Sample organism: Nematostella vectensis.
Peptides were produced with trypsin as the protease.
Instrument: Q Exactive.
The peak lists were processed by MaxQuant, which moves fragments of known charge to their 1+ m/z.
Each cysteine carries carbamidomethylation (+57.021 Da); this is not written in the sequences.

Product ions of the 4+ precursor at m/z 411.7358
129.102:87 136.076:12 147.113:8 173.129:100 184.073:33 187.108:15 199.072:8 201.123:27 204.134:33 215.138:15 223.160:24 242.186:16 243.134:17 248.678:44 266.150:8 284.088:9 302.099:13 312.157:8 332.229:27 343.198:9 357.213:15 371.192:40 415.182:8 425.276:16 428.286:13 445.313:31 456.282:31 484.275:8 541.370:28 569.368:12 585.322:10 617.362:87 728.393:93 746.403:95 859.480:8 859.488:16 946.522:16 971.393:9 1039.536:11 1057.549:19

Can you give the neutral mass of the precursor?
Using (m/z − 1.00728) × 4, the mass is 1642.914 Da.

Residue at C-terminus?
Lysine, written K.

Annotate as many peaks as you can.
129.102 -> y1-H2O, 147.113 -> y1, 173.129 -> int. SL-CO, 187.108 -> y2-NH3, 201.123 -> int. SL, 204.134 -> y2, 215.138 -> int. LE-CO, 223.160 -> y4²⁺, 242.186 -> b2, 243.134 -> int. LE, 284.088 -> int. EGD-H2O, 302.099 -> int. EGD, 332.229 -> y3, 343.198 -> int. KDV, 357.213 -> b3, 415.182 -> int. LEGD, 428.286 -> y4-NH3, 445.313 -> y4, 456.282 -> b4, 541.370 -> a5, 569.368 -> b5, 617.362 -> y6, 728.393 -> y7-H2O, 746.403 -> y7, 859.488 -> y8, 946.522 -> y9, 1057.549 -> y10-H2O

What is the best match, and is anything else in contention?
IKDVLESLEGDLKGK (99%)

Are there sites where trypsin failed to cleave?
The missed-cleavage count is 2, with no cut after K2 and K13.

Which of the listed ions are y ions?
y1, y2, y3, y4, y6, y7, y8 and y9.

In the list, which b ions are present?
b2, b3, b4 and b5.

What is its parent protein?
Three-domain arginine kinase (I0FXI8), residues 172 to 186; it is shared, with other genes numbering 1.